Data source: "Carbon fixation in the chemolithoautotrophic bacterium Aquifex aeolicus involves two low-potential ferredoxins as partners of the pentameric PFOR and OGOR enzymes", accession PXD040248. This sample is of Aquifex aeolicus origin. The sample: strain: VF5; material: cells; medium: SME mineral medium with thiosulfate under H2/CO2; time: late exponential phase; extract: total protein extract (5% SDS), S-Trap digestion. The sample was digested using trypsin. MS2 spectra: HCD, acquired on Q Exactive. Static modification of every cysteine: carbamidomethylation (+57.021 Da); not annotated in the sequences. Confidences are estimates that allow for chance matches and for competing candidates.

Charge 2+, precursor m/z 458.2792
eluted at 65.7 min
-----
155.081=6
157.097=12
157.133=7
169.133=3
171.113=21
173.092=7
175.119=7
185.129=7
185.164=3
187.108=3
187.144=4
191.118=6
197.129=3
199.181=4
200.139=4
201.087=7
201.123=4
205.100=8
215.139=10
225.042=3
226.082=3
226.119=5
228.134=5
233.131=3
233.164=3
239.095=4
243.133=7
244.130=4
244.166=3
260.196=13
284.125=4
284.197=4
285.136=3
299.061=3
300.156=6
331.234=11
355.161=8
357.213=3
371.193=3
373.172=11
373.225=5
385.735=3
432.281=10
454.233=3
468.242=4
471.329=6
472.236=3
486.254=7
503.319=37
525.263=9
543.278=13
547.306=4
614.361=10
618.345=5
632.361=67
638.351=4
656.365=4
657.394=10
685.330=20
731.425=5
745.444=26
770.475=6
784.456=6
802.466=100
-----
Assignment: LGIEATAIK
Posterior probability: 99%
Precursor mass error: +0.2 ppm
Share of listed intensity explained: 65%
Backbone bonds with an ion: 7 of 8
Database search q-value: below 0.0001
Protein: Proteinase IV (sppA, O67855)
Protein positions: 145-153
Taxon: Aquifex aeolicus
Neutral mass: 914.544 Da
Matched peaks: 802.466 = y(8), 632.361 = y(6), 503.319 = y(5), 745.444 = y(7), 171.113 = b(2), 260.196 = y(2), 331.234 = y(3), 373.172 = internal EATA, 432.281 = y(4), 215.139 = internal IE-CO, 157.133 = internal AI-CO, 201.087 = internal EA, 173.092 = internal AT, 243.133 = internal IE, 185.129 = internal AI, 300.156 = internal GIE, 784.456 = y(8)-H2O, 155.081 = internal AT-H2O, 226.119 = internal ATA-H2O, 373.225 = y(7)++, 284.197 = b(3), 656.365 = b(7), 244.130 = internal ATA, 638.351 = b(7)-H2O, 357.213 = internal ATAI, 371.193 = internal GIEA